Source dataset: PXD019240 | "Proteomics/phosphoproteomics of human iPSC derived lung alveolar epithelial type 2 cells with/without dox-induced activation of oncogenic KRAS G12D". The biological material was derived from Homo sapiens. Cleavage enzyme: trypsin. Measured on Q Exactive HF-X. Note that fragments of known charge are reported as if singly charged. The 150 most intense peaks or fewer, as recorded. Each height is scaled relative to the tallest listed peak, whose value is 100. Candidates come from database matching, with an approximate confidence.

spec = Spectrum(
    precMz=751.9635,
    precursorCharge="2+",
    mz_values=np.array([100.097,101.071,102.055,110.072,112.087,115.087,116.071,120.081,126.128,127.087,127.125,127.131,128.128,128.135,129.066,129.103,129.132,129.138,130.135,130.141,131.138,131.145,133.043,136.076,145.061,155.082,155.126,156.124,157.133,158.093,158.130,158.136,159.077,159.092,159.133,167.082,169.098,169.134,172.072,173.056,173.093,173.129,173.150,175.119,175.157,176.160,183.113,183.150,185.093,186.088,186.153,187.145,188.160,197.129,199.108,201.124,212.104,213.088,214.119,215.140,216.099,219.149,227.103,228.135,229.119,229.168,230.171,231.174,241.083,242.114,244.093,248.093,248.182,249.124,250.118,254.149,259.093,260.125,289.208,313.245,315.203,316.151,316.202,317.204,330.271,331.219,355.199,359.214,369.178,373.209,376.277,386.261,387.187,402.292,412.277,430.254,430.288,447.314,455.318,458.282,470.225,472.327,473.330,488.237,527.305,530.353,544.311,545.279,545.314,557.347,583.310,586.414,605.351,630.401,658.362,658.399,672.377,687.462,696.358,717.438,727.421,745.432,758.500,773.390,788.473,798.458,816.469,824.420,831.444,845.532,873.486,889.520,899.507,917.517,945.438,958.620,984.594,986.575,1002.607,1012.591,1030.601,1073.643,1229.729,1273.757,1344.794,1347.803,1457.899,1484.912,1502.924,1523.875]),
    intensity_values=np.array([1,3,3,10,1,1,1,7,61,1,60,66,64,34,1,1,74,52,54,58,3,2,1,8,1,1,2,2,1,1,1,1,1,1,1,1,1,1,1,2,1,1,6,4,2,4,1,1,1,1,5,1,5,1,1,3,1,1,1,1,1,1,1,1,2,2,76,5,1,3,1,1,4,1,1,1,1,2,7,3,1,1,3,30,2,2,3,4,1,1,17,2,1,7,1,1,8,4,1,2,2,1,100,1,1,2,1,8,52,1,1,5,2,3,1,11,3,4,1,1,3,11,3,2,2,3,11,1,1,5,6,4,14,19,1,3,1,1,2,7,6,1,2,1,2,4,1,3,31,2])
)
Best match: [TMT6plex]-SIDISATIPK[TMT6plex]
Certainty: 99%
PTMs: a TMT 6/10/11-plex tag on the N-terminus and a TMT 6/10/11-plex tag on K10
Monoisotopic mass: 1501.9121 Da
Precursor error: +0.2 ppm
Matched intensity: 85%
Bonds covered: 9 of 9
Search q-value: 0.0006
Residues whose order the peaks leave open: none
What each peak is: y(2)+ = 473.330 | intact tag = 230.171 | tag reporter = 129.132 | tag reporter = 127.131 | tag reporter = 128.128 | tag reporter = 126.128 | tag reporter = 127.125 | tag reporter = 130.141 | tag reporter = 130.135 | tag reporter = 129.138 | b(3)+ = 545.314 | tag reporter = 128.135 | precursor+ = 1502.924 | b(1)+ = 317.204 | b(7)+ = 917.517 | y(1)+ = 376.277 | b(7)-H2O+ = 899.507 | b(4)+ = 658.399 | b(6)+ = 816.469 | b(5)+ = 745.432 | b(2)+ = 430.288 | a(1)+ = 289.208 | b(8)-H2O+ = 1012.591 | a(2)+ = 402.292 | b(8)+ = 1030.601 | y(3)+ = 586.414 | y(6)+ = 845.532 | intact tag 13C = 231.174 | a(7)+ = 889.520 | y(4)+ = 687.462 | y(5)+ = 758.500 | a(4)+ = 630.401 | internal SAT-H2O = 242.114 | b(6)-H2O+ = 798.458 | internal IS = 201.124 | y(7)+ = 958.620 | tag reporter = 131.138 | b(5)-H2O+ = 727.421 | a(8)+ = 1002.607 | internal ID = 229.119 | a(6)+ = 788.473 | internal SAT = 260.125 | tag reporter = 131.145 | internal IS-H2O = 183.113 | internal DIS = 316.151 | internal AT-H2O = 155.082 | a(5)+ = 717.438 | y(8)+ = 1073.643 | internal SA = 159.077 | internal TI-H2O = 197.129 | internal TI-CO = 187.145 | b(2)-H2O+ = 412.277 | internal ISAT = 373.209 | internal TI = 215.140 | internal IS-CO = 173.129 | y(2)-H2O+ = 455.318 | b(3)-H2O+ = 527.305 | internal AT = 173.093 | internal DISA = 387.187